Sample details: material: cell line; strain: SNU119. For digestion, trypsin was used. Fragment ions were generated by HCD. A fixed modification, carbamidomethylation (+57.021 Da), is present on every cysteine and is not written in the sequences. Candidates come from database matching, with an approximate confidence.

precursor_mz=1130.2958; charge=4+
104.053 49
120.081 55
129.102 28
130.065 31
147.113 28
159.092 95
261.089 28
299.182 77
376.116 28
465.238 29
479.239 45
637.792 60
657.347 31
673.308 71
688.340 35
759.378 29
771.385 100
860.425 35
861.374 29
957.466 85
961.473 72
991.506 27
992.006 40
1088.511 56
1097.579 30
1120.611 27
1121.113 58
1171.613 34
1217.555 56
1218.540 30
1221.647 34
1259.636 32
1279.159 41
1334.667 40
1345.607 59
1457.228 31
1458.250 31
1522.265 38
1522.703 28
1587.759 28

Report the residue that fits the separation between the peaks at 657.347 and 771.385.
gap=114.038; residue=asparagine (N); residue mass=114.043

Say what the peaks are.
771.385 → b7
159.092 → imm. W
957.466 → b8
299.182 → b3
961.473 → y8
673.308 → b12^2+
637.792 → b11^2+
1345.607 → b12
1088.511 → b9
1217.555 → b10
120.081 → imm. F
104.053 → imm. M
479.239 → b8^2+
1279.159 → y22^2+
1334.667 → y23-NH3^2+
992.006 → y17^2+ isotope
860.425 → y7
688.340 → y5
1221.647 → y21^2+
1259.636 → y11
1457.228 → y25^2+
657.347 → b6
1097.579 → y19^2+
759.378 → y6
376.116 → internal-MED
261.089 → internal-ME
147.113 → y1
129.102 → y1-H2O
991.506 → y17^2+

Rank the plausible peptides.
RAAPFNNWMEGAMEDLQDTFIVHTIEEIQGLTTAHEQFK
Probability: 0.99
Competing matches: -

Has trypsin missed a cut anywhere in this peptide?
1, namely after R1.

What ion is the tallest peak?
mz=771.385; ion=b7; description=the first 7 residues (RAAPFNN), charge 1+